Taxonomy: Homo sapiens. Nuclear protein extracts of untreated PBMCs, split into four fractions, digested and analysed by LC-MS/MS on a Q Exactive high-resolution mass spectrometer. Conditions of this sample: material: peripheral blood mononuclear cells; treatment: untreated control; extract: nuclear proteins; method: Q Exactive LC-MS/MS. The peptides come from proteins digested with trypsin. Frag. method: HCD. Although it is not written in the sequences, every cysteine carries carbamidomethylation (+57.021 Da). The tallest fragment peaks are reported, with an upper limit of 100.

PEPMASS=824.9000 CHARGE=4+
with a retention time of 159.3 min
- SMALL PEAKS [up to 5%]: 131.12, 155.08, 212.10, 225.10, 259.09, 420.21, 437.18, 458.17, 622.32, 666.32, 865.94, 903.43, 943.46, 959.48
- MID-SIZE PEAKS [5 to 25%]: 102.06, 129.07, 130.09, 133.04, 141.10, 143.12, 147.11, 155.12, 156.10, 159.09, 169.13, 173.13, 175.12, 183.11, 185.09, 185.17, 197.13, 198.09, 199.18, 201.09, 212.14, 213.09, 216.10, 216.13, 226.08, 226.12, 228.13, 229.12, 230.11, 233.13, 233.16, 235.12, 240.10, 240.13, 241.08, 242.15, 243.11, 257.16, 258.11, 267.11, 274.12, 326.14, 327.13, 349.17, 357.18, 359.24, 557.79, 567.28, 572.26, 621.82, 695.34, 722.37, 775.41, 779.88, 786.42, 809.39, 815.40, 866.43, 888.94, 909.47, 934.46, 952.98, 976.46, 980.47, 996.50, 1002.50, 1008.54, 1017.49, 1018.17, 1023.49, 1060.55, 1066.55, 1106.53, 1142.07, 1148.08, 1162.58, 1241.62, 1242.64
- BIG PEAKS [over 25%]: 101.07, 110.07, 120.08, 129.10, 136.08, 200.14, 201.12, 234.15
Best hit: DIQNTQCLLN[Deamidated]VEHLSAGCPHVTLQFADSK (low, 45%); alternatively DIQNTQCLLNVEHLSAGCPHVTLQFADSK as its M+1 isotope (low, 40%); alternatively DIQNTQ[Deamidated]CLLNVEHLSAGCPHVTLQFADSK (very low, 10%)
Precursor neutral mass: 3295.571 Da
Marked peaks for the first candidate: 147.11 = y(1), 234.15 = y(2), 349.17 = y(3), 420.21 = y(4), 567.28 = y(5), 695.34 = y(6), 909.47 = y(8), 1008.54 = y(9), 1242.64 = y(11), 621.82 = y(11)++, 809.39 = y(15)++, 934.46 = y(17)++, 666.32 = y(18)+++, 1162.58 = y(21)++, 866.43 = y(23)+++, 1023.49 = y(27)+++, 229.12 = b(2), 357.18 = b(3), 572.26 = b(5), 129.10 = y(1)-H2O, 130.09 = y(1)-NH3, 216.13 = y(2)-H2O, 201.12 = a(2), 198.09 = int SAG-H2O, 216.10 = int SAG, 101.07 = imm(Q), 102.06 = imm(E), 110.07 = imm(H), 120.08 = imm(F), 133.04 = imm(C(cam))